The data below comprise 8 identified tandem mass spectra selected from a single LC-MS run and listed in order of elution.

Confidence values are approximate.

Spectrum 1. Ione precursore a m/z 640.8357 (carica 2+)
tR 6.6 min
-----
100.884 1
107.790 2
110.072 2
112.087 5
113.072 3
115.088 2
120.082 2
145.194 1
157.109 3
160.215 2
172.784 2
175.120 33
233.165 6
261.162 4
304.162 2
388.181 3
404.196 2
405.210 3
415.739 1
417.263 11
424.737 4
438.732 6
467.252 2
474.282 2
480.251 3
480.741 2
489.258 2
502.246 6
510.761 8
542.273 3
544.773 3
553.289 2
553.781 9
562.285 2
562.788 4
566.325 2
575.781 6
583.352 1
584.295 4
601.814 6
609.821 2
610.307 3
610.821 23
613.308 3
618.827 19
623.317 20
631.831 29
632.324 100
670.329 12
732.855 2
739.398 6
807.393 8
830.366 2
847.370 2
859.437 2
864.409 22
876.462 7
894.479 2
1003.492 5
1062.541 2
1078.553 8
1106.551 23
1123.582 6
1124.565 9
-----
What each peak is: 175.120 (y1 +R), 304.162 (y2 +E), 405.210 (y3 +T), 542.273 (y4 +H), 613.308 (y5 +A), 670.329 (y6 +G), 807.393 (y7 +H), 404.196 (y7++), 864.409 (y8 +G), 510.761 (y9++ +R), 584.295 (y10++ +F), 261.162 (b2 +LF), 417.263 (b3 +R), 474.282 (b4 +G), 739.398 (b7 +HGA), 876.462 (b8 +H), 438.732 (b8++), 489.258 (b9++ +T), 1106.551 (b10 +E), 553.781 (b10++), 157.109 (y1-H2O), 388.181 (y3-NH3), 1003.492 (y9-NH3), 502.246 (y9-NH3++), 575.781 (y10-NH3++), 859.437 (b8-NH3), 480.251 (b9-H2O++), 480.741 (b9-NH3++), 544.773 (b10-H2O++), 233.165 (a2), 1078.553 (a10), 631.831 (precursor-H2O++), 632.324 (precursor-NH3++), 110.072 (immonium H), 112.087 (immonium R-NH3), 120.082 (immonium F)
Top hit: LFRGHGAHTER (0.99)
Formula: C55H85N21O15
Theoretical neutral mass: 1279.6534 Da
Precursor error: +2.7 ppm
Neutral mass: 1279.657 Da
Order taken from the database: none

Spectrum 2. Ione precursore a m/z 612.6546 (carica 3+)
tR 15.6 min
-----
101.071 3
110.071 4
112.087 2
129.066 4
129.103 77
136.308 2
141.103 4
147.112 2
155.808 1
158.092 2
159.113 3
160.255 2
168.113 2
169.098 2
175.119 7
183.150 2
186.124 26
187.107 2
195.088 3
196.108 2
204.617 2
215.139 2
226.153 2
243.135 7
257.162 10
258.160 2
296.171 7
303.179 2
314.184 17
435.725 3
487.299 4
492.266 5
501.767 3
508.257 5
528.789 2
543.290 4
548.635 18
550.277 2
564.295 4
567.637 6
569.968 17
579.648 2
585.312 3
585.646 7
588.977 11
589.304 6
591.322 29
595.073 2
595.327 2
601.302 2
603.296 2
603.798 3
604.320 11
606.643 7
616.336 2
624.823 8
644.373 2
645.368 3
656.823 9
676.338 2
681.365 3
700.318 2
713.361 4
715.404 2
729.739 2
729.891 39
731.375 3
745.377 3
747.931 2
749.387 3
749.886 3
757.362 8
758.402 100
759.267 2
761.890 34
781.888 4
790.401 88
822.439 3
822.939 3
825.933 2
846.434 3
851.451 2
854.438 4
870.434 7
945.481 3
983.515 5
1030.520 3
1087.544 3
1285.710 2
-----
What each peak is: 175.119 (y1 +R), 303.179 (y2 +Q), 487.299 (y4 +AI), 616.336 (y5 +E), 745.377 (y6 +E), 846.434 (y7 +T), 501.767 (y8++ +R), 656.823 (y10++ +YM[Oxidation]), 713.361 (y11++ +I), 761.890 (y12++ +P), 790.401 (y13++ +G), 854.438 (y14++ +K), 569.968 (y14+++), 588.977 (y15+++ +G), 129.066 (b2 +AG), 257.162 (b3 +K), 314.184 (b4 +G), 158.092 (y1-NH3), 624.823 (y10-CH4SO++), 681.365 (y11-CH4SO++), 729.891 (y12-CH4SO++), 758.402 (y13-CH4SO++), 781.888 (y13-NH3++), 296.171 (b4-H2O), 101.071 (a2), 591.322 (precursor-CH4SO+++), 606.643 (precursor-H2O+++), 112.087 (immonium R-NH3)
Top hit: AGKGPIYM[Oxidation]RTEEAIQR (0.99)
Formula: C78H130N24O25S
Theoretical neutral mass: 1834.9360 Da
Precursor error: +3.3 ppm
Neutral mass: 1834.942 Da
Order taken from the database: Y7-M8, A13-I14

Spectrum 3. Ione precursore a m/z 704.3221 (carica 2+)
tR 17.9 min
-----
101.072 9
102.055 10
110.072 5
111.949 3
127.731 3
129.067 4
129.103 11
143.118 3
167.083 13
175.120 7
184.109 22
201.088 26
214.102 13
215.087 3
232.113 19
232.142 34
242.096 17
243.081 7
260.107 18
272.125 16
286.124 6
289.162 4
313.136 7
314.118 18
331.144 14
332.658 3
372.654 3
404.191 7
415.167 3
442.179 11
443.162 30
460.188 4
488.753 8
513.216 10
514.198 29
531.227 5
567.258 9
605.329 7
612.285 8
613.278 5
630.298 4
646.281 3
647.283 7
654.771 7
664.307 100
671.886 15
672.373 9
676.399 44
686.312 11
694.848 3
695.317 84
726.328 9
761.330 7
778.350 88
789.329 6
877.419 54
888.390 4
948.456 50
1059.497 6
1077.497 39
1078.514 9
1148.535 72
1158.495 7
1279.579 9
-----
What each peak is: 175.120 (y1 +R), 232.142 (y2 +G), 404.191 (y4 +GD), 567.258 (y5 +Y), 664.307 (y6 +P), 332.658 (y6++), 778.350 (y7 +N), 877.419 (y8 +V), 948.456 (y9 +A), 1077.497 (y10 +E), 1148.535 (y11 +A), 1279.579 (y12 +M), 260.107 (b2 +QM), 331.144 (b3 +A), 460.188 (b4 +E), 531.227 (b5 +A), 630.298 (b6 +V), 647.283 (y6-NH3), 761.330 (y7-NH3), 1059.497 (y10-H2O), 242.096 (b2-H2O), 243.081 (b2-NH3), 313.136 (b3-H2O), 314.118 (b3-NH3), 442.179 (b4-H2O), 443.162 (b4-NH3), 513.216 (b5-H2O), 514.198 (b5-NH3), 612.285 (b6-H2O), 726.328 (b7-H2O), 1158.495 (b11-H2O), 101.072 (a1), 232.113 (a2), 695.317 (precursor-H2O++), 201.088 (internal AE), 272.125 (internal AEA), 102.055 (immonium E)
Top hit: QMAEAVNPYGDGR (0.99)
Formula: C58H90N18O21S
Theoretical neutral mass: 1406.6249 Da
Precursor error: +3.4 ppm
Neutral mass: 1406.630 Da
Order taken from the database: G10-D11

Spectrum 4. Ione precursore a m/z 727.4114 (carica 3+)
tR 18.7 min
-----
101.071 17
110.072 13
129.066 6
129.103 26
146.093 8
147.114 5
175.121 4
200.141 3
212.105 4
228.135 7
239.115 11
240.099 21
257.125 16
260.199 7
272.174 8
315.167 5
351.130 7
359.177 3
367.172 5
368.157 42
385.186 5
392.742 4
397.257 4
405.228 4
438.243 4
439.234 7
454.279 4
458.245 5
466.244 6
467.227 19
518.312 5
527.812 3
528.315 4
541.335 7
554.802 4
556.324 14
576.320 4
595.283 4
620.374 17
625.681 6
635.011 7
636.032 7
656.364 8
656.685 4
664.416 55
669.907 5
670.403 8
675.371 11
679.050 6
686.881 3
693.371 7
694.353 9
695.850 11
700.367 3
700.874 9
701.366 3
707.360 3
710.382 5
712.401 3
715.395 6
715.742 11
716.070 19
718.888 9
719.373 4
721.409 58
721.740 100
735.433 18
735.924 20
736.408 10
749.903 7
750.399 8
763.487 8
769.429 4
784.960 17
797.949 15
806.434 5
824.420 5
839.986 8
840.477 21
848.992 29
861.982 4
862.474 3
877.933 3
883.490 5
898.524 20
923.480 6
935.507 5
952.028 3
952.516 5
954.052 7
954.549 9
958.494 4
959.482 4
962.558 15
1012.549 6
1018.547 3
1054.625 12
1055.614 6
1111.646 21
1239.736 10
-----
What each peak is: 147.114 (y1 +K), 260.199 (y2 +L), 397.257 (y3 +H), 454.279 (y4 +G), 664.416 (y6 +PL), 763.487 (y7 +V), 1054.625 (y10 +PGH), 527.812 (y10++), 1111.646 (y11 +G), 556.324 (y11++), 1239.736 (y12 +K), 620.374 (y12++), 669.907 (y13++ +V), 735.433 (y14++ +M), 784.960 (y15++ +V), 848.992 (y16++ +Q), 898.524 (y17++ +V), 962.558 (y18++ +Q), 257.125 (b2 +QQ), 385.186 (b3 +Q), 129.103 (y1-H2O), 840.477 (y16-NH3++), 954.052 (y18-NH3++), 239.115 (b2-H2O), 240.099 (b2-NH3), 367.172 (b3-H2O), 368.157 (b3-NH3), 466.244 (b4-H2O), 467.227 (b4-NH3), 595.283 (b5-NH3), 693.371 (b6-H2O), 694.353 (b6-NH3), 824.420 (b7-H2O), 923.480 (b8-H2O), 554.802 (b10-H2O++), 700.367 (b13-H2O++), 749.903 (b14-H2O++), 750.399 (b14-NH3++), 883.490 (b17-H2O++), 952.516 (b18-NH3++), 101.071 (a1), 721.409 (precursor-H2O+++), 721.740 (precursor-NH3+++), 200.141 (internal QV-CO), 212.105 (internal GPG), 228.135 (internal QV), 359.177 (internal QVM), 405.228 (internal PLGH), 458.245 (internal VQVM), 518.312 (internal PLGHL), 110.072 (immonium H), 528.315 (y10++ isotope), 670.403 (y13++ isotope), 954.549 (y18-NH3++ isotope)
Top hit: QQQVQVMVKGPGHVPLGHLK (0.99)
Formula: C97H162N30O25S
Theoretical neutral mass: 2179.2048 Da
Precursor error: +3.5 ppm
Neutral mass: 2179.212 Da
Order taken from the database: P11-H13, P15-L16

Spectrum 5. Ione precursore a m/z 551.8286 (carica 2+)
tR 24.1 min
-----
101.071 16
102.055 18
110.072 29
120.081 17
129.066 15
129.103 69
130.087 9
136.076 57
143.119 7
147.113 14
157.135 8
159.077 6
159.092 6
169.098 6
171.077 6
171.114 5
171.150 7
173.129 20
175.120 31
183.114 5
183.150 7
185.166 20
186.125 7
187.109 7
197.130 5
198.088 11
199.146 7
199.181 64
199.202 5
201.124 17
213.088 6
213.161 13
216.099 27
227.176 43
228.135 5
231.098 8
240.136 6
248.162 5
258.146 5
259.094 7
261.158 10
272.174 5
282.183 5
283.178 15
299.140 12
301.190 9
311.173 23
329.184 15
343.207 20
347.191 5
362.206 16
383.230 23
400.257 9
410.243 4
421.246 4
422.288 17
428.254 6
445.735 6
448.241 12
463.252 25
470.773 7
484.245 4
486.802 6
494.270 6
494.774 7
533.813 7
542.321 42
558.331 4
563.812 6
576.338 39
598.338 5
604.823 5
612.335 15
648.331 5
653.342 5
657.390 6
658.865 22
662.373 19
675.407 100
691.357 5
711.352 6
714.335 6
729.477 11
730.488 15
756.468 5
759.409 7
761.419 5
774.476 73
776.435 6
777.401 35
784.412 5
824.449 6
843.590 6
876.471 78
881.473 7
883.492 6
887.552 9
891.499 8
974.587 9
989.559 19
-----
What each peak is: 147.113 (y1 +K), 261.158 (y3 +GG), 362.206 (y4 +T), 463.252 (y5 +T), 576.338 (y6 +L), 675.407 (y7 +V), 774.476 (y8 +V), 974.587 (y10 +SL), 129.066 (b2 +GA), 216.099 (b3 +S), 329.184 (b4 +L), 428.254 (b5 +V), 129.103 (y1-H2O), 130.087 (y1-NH3), 186.125 (y2-H2O), 187.109 (y2-NH3), 558.331 (y6-H2O), 756.468 (y8-H2O), 198.088 (b3-H2O), 311.173 (b4-H2O), 410.243 (b5-H2O), 101.071 (a2), 301.190 (a4), 400.257 (a5)
Top hit: GASLVVLTTGGK (0.99)
Formula: C48H87N13O16
Theoretical neutral mass: 1101.6394 Da
Precursor error: +3.0 ppm
Neutral mass: 1101.643 Da
Order taken from the database: G1-A2

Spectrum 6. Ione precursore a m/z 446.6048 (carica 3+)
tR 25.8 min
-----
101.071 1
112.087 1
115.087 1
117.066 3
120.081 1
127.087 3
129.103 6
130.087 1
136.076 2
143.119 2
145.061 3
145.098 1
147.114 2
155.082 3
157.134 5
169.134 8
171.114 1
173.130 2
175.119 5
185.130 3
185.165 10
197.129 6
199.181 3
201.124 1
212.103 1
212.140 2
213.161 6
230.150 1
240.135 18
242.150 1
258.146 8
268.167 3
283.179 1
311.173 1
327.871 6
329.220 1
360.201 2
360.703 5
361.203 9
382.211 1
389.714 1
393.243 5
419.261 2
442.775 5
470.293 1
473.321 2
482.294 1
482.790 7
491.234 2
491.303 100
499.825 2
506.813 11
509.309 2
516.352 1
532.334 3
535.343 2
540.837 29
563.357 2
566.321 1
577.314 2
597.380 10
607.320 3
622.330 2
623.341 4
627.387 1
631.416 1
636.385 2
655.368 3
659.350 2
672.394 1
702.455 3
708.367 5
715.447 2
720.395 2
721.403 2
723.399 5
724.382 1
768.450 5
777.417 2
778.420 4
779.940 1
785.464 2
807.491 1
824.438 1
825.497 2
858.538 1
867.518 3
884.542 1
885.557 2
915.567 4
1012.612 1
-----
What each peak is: 175.119 (y1 +R), 672.394 (y5), 785.464 (y6 +I), 393.243 (y6++), 884.542 (y7 +V), 442.775 (y7++), 491.303 (y8++ +P), 540.837 (y9++ +V), 597.380 (y10++ +I), 145.061 (b2 +GS), 258.146 (b3 +I), 655.368 (y5-NH3), 768.450 (y6-NH3), 867.518 (y7-NH3), 482.790 (y8-NH3++), 240.135 (b3-H2O), 117.066 (a2), 230.150 (a3), 169.134 (internal VP-CO), 173.130 (internal SI-CO), 185.165 (internal IV-CO), 197.129 (internal VP), 201.124 (internal SI), 213.161 (internal IV), 112.087 (immonium R-NH3)
Top hit: GSIVPVINLNRR (0.90)
Formula: C58H104N20O16
Theoretical neutral mass: 1336.7939 Da
Precursor error: -1.0 ppm
Neutral mass: 1336.793 Da
Order taken from the database: G1-S2, N8-R11

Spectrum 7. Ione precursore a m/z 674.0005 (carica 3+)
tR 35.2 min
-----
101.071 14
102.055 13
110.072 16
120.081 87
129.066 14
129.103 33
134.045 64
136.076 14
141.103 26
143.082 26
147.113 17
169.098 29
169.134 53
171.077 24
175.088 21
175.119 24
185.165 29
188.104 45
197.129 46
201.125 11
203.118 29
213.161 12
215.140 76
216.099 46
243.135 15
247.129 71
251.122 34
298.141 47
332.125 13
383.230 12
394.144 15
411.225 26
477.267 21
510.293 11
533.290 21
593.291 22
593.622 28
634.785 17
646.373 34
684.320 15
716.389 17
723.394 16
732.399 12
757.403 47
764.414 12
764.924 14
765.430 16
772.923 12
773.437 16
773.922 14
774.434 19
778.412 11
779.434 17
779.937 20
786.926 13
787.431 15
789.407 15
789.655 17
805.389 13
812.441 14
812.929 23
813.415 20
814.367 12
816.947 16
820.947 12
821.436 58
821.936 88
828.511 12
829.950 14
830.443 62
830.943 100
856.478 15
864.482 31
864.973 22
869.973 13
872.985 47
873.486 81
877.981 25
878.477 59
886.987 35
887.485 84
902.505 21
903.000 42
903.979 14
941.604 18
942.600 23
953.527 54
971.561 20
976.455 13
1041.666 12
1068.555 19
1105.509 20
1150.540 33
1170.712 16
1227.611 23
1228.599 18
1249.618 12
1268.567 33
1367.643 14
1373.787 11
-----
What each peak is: 147.113 (y1 +K), 732.399 (y6), 976.455 (y8 +DE), 1105.509 (y9 +E), 1268.567 (y10 +Y), 634.785 (y10++), 1367.643 (y11 +V), 684.320 (y11++), 805.389 (y13++ +EI), 593.291 (y15+++ +PA), 243.135 (b2 +EI), 411.225 (b4 +PA), 129.103 (y1-H2O), 102.055 (a1), 215.140 (a2), 383.230 (a4), 110.072 (immonium H), 120.081 (immonium F), 136.076 (immonium Y), 593.622 (y15+++ isotope)
Top hit: EIPAEIVYEDEHVMAFK (0.90)
Formula: C92H138N20O29S
Theoretical neutral mass: 2018.9659 Da
Precursor error: +6.8 ppm
Neutral mass: 2018.980 Da
Order taken from the database: E1-I2, P3-A4, E5-I6, D10-E11, H12-F16

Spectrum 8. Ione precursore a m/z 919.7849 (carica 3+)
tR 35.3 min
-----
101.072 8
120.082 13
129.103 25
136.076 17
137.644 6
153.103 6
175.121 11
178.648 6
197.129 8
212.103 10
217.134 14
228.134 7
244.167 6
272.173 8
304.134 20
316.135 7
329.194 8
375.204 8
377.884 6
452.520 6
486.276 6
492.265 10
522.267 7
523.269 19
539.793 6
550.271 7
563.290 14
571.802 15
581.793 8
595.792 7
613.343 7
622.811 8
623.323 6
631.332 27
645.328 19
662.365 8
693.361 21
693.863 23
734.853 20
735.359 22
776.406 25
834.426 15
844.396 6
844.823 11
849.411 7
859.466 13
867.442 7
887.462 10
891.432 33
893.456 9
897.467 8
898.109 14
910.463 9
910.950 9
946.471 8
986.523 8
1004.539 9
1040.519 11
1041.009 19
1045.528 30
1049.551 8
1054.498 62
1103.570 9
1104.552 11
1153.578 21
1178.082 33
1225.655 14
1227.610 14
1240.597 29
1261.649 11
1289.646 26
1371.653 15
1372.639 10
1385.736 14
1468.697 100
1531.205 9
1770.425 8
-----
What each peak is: 175.121 (y1 +R), 272.173 (y2 +P), 329.194 (y3 +G), 492.265 (y4 +Y), 563.290 (y5 +A), 662.365 (y6 +V), 776.406 (y7 +N), 891.432 (y8 +D), 1054.498 (y9 +Y), 1153.578 (y10 +V), 1240.597 (y11 +S), 1371.653 (y12 +M), 1468.697 (y13 +P), 734.853 (y13++), 1040.519 (y18++), 1104.552 (y19++ +Q), 1178.082 (y20++ +F), 1227.610 (y21++ +V), 304.134 (b3 +VGM[Oxidation]), 550.271 (b5 +VF), 834.426 (b7 +QR), 1045.528 (b9 +PN), 523.269 (b9++), 571.802 (b10++ +P), 1289.646 (b11 +F), 645.328 (b11++), 693.863 (b12++ +P), 486.276 (b5-CH4SO), 1225.655 (b11-CH4SO), 129.103 (a2), 1261.649 (a11), 212.103 (internal PN), 316.135 (internal PMS), 375.204 (internal VFQ), 101.072 (immonium Q), 120.082 (immonium F), 136.076 (immonium Y), 735.359 (y13++ isotope)
Top hit: VGM[Oxidation]VFQRPNPFPMSVYDNVAYGPR (0.99)
Formula: C125H185N33O34S2
Theoretical neutral mass: 2756.3203 Da
Precursor error: +4.6 ppm
Neutral mass: 2756.333 Da
Order taken from the database: V1-M3, P8-N9

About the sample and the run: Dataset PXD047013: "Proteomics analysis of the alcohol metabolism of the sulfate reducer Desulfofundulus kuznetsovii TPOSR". Organism of origin: Desulfofundulus sp. TPOSR. Recorded for this sample: strain: TPOSR (DSM 110707); genome: GCF_011393055.1; material: cells; treatment: lactate (20 mM) as electron donor; time: mid-exponential phase. Digestion of the proteins employed trypsin. The spectra come from Orbitrap Exploris 480, and fragmentation was by HCD.